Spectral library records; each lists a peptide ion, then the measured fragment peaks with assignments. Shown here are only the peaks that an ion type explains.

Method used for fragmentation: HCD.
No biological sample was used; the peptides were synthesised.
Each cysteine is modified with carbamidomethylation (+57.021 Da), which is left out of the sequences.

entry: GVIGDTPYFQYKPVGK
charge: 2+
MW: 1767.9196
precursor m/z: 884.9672
129.103 (0.09) = a2
157.097 (0.05) = b2
204.134 (0.13) = y2
270.182 (0.09) = b3
286.140 (0.09) = int. IGD
327.202 (0.05) = b4
387.188 (0.06) = int. IGDT
400.255 (0.54) = y4
442.229 (0.06) = b5
515.282 (0.08) = a6
525.266 (0.08) = b6-H2O
528.351 (0.16) = y5
543.276 (0.33) = b6
613.835 (0.18) = y10++
664.355 (0.45) = y11++
691.413 (0.10) = y6
721.873 (0.10) = y12++
750.380 (0.42) = y13++
797.909 (0.08) = y14-H2O++
806.921 (0.86) = y14++
819.470 (0.11) = y7
827.406 (0.09) = int. PYFQYK
875.961 (0.61) = precursor-H2O++
950.463 (0.07) = b9
966.553 (0.11) = y8
1078.523 (0.07) = b10
1129.604 (0.06) = y9
1226.656 (1.00) = y10
1241.589 (0.10) = b11
1327.709 (0.20) = y11
1369.671 (0.17) = b12
1442.748 (0.15) = y12
1499.748 (0.29) = y13
1565.791 (0.07) = b14
$$$$
Match confidence: firm, 99%

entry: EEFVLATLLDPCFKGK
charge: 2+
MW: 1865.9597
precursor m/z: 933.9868
120.081 (0.09) = immonium F
147.113 (0.11) = y1
204.134 (0.10) = y2
259.092 (0.14) = b2
388.150 (0.09) = b3-H2O
406.161 (0.38) = b3
618.312 (0.14) = b5
681.879 (0.16) = y12++
689.348 (0.16) = b6
731.410 (0.11) = y13++
736.381 (1.00) = y6
772.385 (0.13) = b7-H2O
790.398 (0.12) = b7
804.941 (0.17) = y14++
851.408 (0.34) = y7
885.473 (0.17) = b8-H2O
903.483 (0.09) = b8
924.983 (0.52) = precursor-H2O++
964.493 (0.40) = y8
1016.560 (0.09) = b9
1077.576 (0.31) = y9
1131.589 (0.12) = b10
1178.621 (0.55) = y10
1249.661 (0.63) = y11
1362.745 (0.45) = y12
$$$$
Match confidence: firm, 99%

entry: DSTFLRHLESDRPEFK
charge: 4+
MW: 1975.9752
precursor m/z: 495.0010
129.102 (0.09) = y1-H2O
175.071 (0.20) = a2
203.066 (0.11) = b2
286.104 (0.08) = b3-H2O
294.181 (0.14) = y2
429.215 (0.07) = b7++
444.487 (0.09) = y14++++
444.737 (0.07) = y14++++ isotope
466.244 (0.38) = y15++++
466.496 (0.30) = y15++++ isotope
485.762 (0.08) = b8++
490.499 (0.72) = precursor-H2O++++
490.749 (0.83) = precursor-NH3++++
504.242 (0.12) = y8++
509.608 (0.15) = y12+++
558.631 (0.41) = y13+++
560.784 (0.09) = y9++
561.941 (0.26) = b14+++
592.313 (1.00) = y14+++
610.962 (0.12) = b15+++
621.326 (0.14) = y15+++
$$$$
Match confidence: firm, 99%

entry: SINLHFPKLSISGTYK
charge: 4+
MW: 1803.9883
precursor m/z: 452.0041
110.071 (0.07) = immonium H
120.081 (0.27) = immonium F
129.102 (0.24) = y1-H2O
130.086 (0.06) = y1-NH3
136.076 (0.11) = immonium Y
147.113 (0.13) = y1
173.128 (1.00) = a2
201.124 (0.21) = b2
310.176 (0.07) = y2
365.193 (0.08) = int. NLH
459.922 (0.10) = y12+++
468.245 (0.18) = y4
512.262 (0.07) = int. NLHF
535.632 (0.58) = y14+++
547.315 (0.11) = y10++
555.277 (0.35) = y5
569.324 (0.12) = b10++
573.326 (0.12) = y15+++
620.853 (0.12) = y11++
689.379 (0.11) = y12++
755.392 (0.15) = y7
868.477 (0.06) = y8
$$$$
Match confidence: firm, 99%

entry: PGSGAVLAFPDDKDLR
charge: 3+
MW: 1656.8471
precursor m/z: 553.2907
120.081 (0.41) = immonium F
155.082 (0.15) = b2
242.113 (0.06) = b3
266.166 (0.06) = y4++
288.203 (1.00) = y2
323.679 (0.14) = y5++
370.173 (0.09) = b5
429.720 (0.60) = y7++
469.240 (0.19) = b6
503.253 (0.20) = y8++
538.772 (0.10) = y9++
547.287 (0.64) = precursor-H2O+++
547.622 (0.78) = precursor-H2O+++ isotope
571.233 (0.10) = int. PDDKD
582.326 (0.21) = b7
595.313 (0.13) = y10++
644.850 (0.10) = y11++
653.362 (0.41) = b8
685.833 (0.79) = b14++
708.880 (0.10) = y13++
752.395 (0.27) = y14++
780.905 (0.46) = y15++
800.433 (0.12) = b9
858.433 (0.54) = y7
1005.497 (0.07) = y8
$$$$
Match confidence: firm, 99%